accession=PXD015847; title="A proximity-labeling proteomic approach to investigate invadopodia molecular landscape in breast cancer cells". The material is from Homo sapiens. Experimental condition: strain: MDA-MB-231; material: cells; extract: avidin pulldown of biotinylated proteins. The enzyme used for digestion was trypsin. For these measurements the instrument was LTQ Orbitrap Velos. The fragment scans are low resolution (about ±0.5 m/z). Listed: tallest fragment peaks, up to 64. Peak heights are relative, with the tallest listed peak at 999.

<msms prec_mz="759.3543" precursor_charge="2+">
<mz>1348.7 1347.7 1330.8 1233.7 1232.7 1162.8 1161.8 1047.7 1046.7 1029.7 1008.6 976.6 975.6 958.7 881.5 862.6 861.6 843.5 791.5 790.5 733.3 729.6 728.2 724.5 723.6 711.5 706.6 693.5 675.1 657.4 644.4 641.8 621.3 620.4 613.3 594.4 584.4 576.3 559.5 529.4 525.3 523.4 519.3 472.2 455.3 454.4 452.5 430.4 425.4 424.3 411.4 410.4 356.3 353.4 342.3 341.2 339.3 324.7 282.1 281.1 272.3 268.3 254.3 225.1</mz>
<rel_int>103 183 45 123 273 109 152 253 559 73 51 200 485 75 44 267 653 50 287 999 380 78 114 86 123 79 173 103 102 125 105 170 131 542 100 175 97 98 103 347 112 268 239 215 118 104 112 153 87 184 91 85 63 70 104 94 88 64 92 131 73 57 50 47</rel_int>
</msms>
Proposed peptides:
1. (ac)-KDADANAGLTSC(cam)PR (confidence 90%)
Formula: C60H100N20O24S
Calculated mass: 1516.6940 Da
Error: +0.0 ppm
Share of listed intensity explained: 64%
Backbone bonds with an ion: 10 of 13
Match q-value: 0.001
From protein: SH3 and PX domain-containing protein 2A (SH3PXD2A, Q5TCZ1)
Protein positions: 738-751
Measured neutral mass: 1516.694 Da
Residues whose order the peaks leave open: A3-D4, S11-C12, P13-R14
Fragment assignments:
254.3	y(2)-H2O
268.3	b(2)-H2O
272.3	y(2)
339.3	b(3)-H2O
454.4	b(4)-H2O
455.3	b(4)-NH3
472.2	b(4)
519.3	y(4)
525.3	b(5)-H2O
620.4	y(5)
621.3	y(5) isotope
657.4	b(6)
711.5	b(7)-NH3
733.3	y(6)
790.5	y(7)
791.5	y(7) isotope
843.5	y(8)-H2O
861.6	y(8)
862.6	y(8) isotope
881.5	b(9)-NH3
958.7	y(9)-NH3
975.6	y(9)
976.6	y(9) isotope
1029.7	y(10)-NH3
1046.7	y(10)
1047.7	y(10) isotope
1232.7	y(12)
1233.7	y(12) isotope
1330.8	y(13)-NH3
1347.7	y(13)
1348.7	y(13) isotope